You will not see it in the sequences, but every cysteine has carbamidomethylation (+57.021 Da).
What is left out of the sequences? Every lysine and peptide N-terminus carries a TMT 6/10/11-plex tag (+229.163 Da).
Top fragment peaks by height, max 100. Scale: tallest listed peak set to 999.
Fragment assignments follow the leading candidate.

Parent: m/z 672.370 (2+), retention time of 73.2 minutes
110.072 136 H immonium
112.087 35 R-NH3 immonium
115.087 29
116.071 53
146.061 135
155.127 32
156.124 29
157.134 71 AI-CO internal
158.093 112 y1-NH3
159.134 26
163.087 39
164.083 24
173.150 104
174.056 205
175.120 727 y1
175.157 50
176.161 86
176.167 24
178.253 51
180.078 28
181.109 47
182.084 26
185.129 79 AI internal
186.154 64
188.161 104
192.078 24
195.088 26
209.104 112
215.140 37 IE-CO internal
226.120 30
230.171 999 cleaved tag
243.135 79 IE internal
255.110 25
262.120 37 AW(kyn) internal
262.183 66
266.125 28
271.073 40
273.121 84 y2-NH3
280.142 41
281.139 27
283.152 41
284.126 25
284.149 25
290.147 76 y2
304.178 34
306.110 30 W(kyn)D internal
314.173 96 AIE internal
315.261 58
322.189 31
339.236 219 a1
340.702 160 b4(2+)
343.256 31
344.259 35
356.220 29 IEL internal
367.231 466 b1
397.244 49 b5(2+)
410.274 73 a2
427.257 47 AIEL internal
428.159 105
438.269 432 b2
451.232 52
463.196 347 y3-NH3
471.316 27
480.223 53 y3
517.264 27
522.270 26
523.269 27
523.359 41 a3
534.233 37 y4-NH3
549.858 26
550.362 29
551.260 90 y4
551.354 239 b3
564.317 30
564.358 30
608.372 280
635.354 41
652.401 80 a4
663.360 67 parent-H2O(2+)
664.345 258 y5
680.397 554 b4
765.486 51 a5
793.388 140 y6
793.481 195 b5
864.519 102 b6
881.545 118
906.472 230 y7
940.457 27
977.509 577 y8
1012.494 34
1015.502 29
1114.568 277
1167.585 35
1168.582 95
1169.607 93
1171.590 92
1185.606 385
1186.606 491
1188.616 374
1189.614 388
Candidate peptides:
1. HAIELAW(kyn)DR	good, 90%
Elemental formula: C57[13C]4H95N16[15N]O17
Intensity explained: 59%
Backbone bonds with an ion: 8 of 8
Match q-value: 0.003
Organism: Desulfitobacterium hafniense

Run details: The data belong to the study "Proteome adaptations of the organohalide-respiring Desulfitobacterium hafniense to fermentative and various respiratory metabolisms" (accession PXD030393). Source species: Desulfitobacterium hafniense DCB-2. Conditions of this sample: strain: DCB-2; material: cells; extract: OFF-Gel peptide fraction; fraction: 05. The enzyme used for digestion was trypsin. Instrument: Orbitrap Fusion Lumos; fragmentation: HCD.